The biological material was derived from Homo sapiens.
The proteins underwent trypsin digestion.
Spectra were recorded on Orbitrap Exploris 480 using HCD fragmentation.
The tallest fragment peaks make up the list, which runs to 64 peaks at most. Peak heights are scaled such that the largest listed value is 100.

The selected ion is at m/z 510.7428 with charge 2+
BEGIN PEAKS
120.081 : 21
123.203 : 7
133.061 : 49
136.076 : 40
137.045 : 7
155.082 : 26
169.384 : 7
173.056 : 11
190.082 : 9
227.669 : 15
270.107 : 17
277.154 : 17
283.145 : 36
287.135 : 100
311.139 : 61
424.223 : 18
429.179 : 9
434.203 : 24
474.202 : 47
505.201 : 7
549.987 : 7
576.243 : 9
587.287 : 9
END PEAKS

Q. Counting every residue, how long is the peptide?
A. 8 amino acid residues.

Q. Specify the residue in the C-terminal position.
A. It is asparagine (N).

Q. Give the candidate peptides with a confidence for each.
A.
1) YFYLFPGN, 99%

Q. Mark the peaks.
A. 120.081 immonium F, 133.061 y1+, 136.076 immonium Y, 155.082 PG internal, 173.056 y2-NH3+, 190.082 y2+, 270.107 y3-NH3+, 277.154 YL internal, 283.145 a2+, 287.135 y3+, 311.139 b2+, 424.223 FYL internal, 434.203 y4+, 474.202 b3+, 587.287 b4+

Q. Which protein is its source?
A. Caspase-4 (CASP4, P49662), residues 370 to 377 (shared; other genes: 1).

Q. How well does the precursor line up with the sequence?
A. The calculated m/z comes out at 510.7449, for an error of -4.1 ppm.

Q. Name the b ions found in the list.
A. b2, b3 and b4.